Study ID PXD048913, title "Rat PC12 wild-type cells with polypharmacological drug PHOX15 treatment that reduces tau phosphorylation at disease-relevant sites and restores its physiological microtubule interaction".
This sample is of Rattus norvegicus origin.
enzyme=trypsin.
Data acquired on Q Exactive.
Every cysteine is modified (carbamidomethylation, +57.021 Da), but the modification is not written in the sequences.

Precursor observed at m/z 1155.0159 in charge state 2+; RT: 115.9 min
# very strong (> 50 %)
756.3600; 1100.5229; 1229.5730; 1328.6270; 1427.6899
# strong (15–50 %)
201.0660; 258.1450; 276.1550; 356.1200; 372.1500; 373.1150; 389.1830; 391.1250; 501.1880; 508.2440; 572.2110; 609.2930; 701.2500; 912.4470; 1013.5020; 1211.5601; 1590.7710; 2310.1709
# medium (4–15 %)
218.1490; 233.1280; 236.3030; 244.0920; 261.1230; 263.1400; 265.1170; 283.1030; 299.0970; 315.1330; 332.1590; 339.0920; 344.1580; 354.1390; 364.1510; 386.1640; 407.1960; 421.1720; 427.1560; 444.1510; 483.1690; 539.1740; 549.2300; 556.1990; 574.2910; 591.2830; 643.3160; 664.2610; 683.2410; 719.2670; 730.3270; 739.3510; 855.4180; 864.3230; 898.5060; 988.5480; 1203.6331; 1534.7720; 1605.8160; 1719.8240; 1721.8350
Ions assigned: 276.1550 [y2 +EK], 407.1960 [y3 +M], 508.2440 [y4 +T], 609.2930 [y5 +T], 756.3600 [y6 +F], 855.4180 [y7 +V], 912.4470 [y8 +G], 1013.5020 [y9 +T], 1100.5229 [y10 +S], 1229.5730 [y11 +E], 258.1450 [y2-H2O], 389.1830 [y3-H2O], 591.2830 [y5-H2O], 1211.5601 [y11-H2O], 244.0920 [int(GDA)], 364.1510 [int(AEY)], 421.1720 [int(GAEY)]
Call: WGDAGAEYVMESTGVFTTMEK
Chance of being right: 0.85
Close rivals: other 0.15
Chemical formula: C101H149N23O35S2 | Theoretical neutral mass: 2308.0028 Da | Bonds covered: 10 of 20 | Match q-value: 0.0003 | Source protein: Glyceraldehyde-3-phosphate dehydrogenase (Gapdh, E9PTV9) | Taxon: Rattus norvegicus | Precursor neutral mass: 2308.017 Da